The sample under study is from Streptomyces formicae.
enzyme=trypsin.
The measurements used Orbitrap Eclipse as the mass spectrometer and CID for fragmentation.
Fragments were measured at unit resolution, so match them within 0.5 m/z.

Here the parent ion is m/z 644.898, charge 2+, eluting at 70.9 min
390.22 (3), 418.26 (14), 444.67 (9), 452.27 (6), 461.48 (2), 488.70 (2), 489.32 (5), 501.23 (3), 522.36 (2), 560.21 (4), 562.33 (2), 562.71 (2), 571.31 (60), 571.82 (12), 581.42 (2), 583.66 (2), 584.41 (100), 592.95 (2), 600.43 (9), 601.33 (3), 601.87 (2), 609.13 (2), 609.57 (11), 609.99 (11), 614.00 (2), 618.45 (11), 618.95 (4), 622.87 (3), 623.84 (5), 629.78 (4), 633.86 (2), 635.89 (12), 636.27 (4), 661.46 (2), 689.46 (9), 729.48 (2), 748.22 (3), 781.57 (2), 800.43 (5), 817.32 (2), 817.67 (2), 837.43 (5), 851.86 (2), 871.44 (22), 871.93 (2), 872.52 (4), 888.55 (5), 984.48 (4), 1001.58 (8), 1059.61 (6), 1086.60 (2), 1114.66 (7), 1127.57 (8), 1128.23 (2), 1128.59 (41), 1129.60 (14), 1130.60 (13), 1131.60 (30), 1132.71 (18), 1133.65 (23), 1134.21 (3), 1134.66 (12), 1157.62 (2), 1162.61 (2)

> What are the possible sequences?
#1 (+304.21)-LAAEQALLR: high

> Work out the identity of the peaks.
* 871.44 = y8+
* 418.26 = b1+
* 635.89 = p-H2O++
* 689.46 = b4+
* 600.43 = y5+
* 1001.58 = b7+
* 1114.66 = b8+
* 888.55 = b6+
* 489.32 = b2+
* 560.21 = b3+
* 984.48 = b7-NH3+
* 390.22 = a1+
* 601.33 = y5+ iso1
* 729.48 = y6+

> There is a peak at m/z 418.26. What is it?
Assignment for m/z 418.26: b1+, i.e. the first residue (L), charge 1+.

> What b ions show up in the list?
b1, b2, b3, b4, b6, b7 and b8.

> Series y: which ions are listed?
y5, y6 and y8.

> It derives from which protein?
histidine kinase (KY5_5722c, A0A291QG21), residues 499 to 507; it is shared, with other genes numbering 3.